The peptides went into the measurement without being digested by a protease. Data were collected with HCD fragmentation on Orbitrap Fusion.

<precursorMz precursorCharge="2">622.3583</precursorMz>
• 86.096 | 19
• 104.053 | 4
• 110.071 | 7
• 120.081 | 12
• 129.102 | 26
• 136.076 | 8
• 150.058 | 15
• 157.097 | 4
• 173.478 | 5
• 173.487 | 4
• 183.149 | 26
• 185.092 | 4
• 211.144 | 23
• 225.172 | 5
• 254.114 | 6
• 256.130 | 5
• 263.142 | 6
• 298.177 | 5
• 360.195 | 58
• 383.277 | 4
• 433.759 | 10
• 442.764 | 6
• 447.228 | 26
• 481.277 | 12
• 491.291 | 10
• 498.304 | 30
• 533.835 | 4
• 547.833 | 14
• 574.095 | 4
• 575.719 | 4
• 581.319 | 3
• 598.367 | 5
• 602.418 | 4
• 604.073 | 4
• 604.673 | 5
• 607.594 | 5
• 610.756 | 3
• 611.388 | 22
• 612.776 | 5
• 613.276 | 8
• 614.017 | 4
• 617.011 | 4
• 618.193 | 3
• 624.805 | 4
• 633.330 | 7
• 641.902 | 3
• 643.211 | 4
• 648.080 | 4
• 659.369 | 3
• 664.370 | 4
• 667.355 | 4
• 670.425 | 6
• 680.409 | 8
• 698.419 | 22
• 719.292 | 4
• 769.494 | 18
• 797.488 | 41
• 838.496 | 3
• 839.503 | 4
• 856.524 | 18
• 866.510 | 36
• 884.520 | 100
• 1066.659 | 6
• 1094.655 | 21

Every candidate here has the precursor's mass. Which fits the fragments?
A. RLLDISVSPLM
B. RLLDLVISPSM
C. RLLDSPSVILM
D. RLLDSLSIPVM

RLLDISVSPLM, option A.

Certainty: 99%
Annotated peaks: 86.096 (imm(L/I)); 104.053 (imm(M)); 150.058 (y1); 157.097 (internal SP-CO); 183.149 (internal PL-CO); 185.092 (internal SP); 211.144 (internal PL); 263.142 (y2); 298.177 (internal SPL); 360.195 (y3); 383.277 (b3); 433.759 (b8-H2O^2); 442.764 (b8^2); 447.228 (y4); 481.277 (b4-NH3); 491.291 (b9^2); 498.304 (b4); 547.833 (b10^2); 611.388 (b5); 633.330 (y6); 670.425 (a6); 680.409 (b6-H2O); 698.419 (b6); 769.494 (a7); 797.488 (b7); 856.524 (a8); 866.510 (b8-H2O); 884.520 (b8); 1066.659 (a10); 1094.655 (b10)